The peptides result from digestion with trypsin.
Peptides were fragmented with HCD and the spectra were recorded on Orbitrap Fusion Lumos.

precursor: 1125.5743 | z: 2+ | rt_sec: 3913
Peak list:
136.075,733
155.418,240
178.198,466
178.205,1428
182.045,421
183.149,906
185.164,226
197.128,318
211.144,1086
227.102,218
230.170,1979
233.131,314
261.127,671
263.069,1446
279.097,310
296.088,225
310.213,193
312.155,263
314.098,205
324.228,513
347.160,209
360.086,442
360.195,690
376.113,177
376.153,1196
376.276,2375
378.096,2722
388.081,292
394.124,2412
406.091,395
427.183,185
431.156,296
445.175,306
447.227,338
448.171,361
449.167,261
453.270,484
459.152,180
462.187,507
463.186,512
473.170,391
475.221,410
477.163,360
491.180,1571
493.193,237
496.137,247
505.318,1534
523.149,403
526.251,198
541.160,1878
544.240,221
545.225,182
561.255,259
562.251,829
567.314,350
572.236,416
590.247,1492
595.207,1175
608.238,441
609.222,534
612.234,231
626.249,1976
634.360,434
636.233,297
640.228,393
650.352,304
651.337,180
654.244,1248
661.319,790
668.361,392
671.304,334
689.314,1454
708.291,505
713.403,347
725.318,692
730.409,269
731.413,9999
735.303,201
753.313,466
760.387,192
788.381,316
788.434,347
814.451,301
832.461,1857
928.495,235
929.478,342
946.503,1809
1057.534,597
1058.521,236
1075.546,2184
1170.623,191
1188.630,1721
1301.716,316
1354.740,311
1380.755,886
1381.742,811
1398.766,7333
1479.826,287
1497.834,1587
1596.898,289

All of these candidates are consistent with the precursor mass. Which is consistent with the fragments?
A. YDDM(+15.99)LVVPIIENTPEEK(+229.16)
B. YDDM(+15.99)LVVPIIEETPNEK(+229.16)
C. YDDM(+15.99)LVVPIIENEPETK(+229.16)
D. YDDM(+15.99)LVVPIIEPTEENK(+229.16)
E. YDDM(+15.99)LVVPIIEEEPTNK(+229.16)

Answer: A (YDDM(+15.99)LVVPIIENTPEEK(+229.16)).

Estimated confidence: near certain, 99%
Interpreted peaks:
376.276  y1
505.318  y2
634.360  y3
731.413  y4
832.461  y5
946.503  y6
1075.546  y7
1188.630  y8
1301.716  y9
1398.766  y10
1497.834  y11
1596.898  y12
279.097  b2
394.124  b3
541.160  b4
654.244  b5
753.313  b6
713.403  y4-H2O
814.451  y5-H2O
928.495  y6-H2O
929.478  y6-NH3
1057.534  y7-H2O
1058.521  y7-NH3
1170.623  y8-H2O
1380.755  y10-H2O
1381.742  y10-NH3
1479.826  y11-H2O
376.113  b3-H2O
477.163  b4-CH4SO
523.149  b4-H2O
590.247  b5-CH4SO
636.233  b5-H2O
689.314  b6-CH4SO
735.303  b6-H2O
788.381  b7-CH4SO
626.249  a5
725.318  a6
183.149  internal PI-CO
197.128  internal VP
211.144  internal PI
227.102  internal PE
233.131  internal M(+15.99)L-CO
261.127  internal M(+15.99)L
263.069  internal DM(+15.99)
310.213  internal VPI
324.228  internal PII
360.195  internal M(+15.99)LV
376.153  internal DM(+15.99)L
378.096  internal DDM(+15.99)
453.270  internal PIIE
475.221  internal DM(+15.99)LV
491.180  internal DDM(+15.99)L
567.314  internal PIIEN
668.361  internal PIIENT
136.075  immonium Y
230.170  cleaved tag